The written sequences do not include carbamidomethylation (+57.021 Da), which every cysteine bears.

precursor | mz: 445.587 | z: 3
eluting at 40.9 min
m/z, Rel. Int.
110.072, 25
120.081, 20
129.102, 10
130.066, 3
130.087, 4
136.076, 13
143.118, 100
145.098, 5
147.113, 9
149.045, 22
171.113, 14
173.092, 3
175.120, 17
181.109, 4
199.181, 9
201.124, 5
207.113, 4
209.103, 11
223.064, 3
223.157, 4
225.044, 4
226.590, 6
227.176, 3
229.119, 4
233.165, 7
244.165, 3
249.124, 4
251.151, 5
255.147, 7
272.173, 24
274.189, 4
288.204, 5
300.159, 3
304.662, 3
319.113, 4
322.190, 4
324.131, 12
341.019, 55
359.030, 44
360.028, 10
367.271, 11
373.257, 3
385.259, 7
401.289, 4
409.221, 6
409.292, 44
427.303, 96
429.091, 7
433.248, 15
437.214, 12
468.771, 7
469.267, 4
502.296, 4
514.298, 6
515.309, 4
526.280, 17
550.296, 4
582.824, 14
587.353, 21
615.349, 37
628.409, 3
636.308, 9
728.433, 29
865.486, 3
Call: GLIDAHITEIPR 99%
Elemental formula: C59H99N17O18
Calculated monoisotopic mass: 1333.7354 Da
Bonds covered: 10 of 11
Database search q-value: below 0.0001
Observed mass: 1333.739 Da
Order not shown by the fragments: G1-L2
Labelled peaks: 110.07 [imm H], 143.12 [a2], 171.11 [b2], 175.12 [y1], 255.15 [y2-NH3], 272.17 [y2], 300.16 [internal IDA], 322.19 [internal AHI], 324.13 [internal DAH], 385.26 [y3], 433.25 [y7++], 437.21 [internal IDAH], 468.77 [y8++], 514.30 [y4], 526.28 [y9++], 582.82 [y10++], 615.35 [y5], 728.43 [y6], 865.49 [y7]

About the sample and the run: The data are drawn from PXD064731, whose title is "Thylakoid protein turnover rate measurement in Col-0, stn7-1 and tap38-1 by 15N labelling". Organism of origin: Arabidopsis thaliana. Sample details: strain: Col-0; genotype: wild type; treatment: 15N metabolic labelling. Peptides were produced with trypsin as the protease. The fragmentation method was HCD, and the measurements were made on Orbitrap Exploris 240.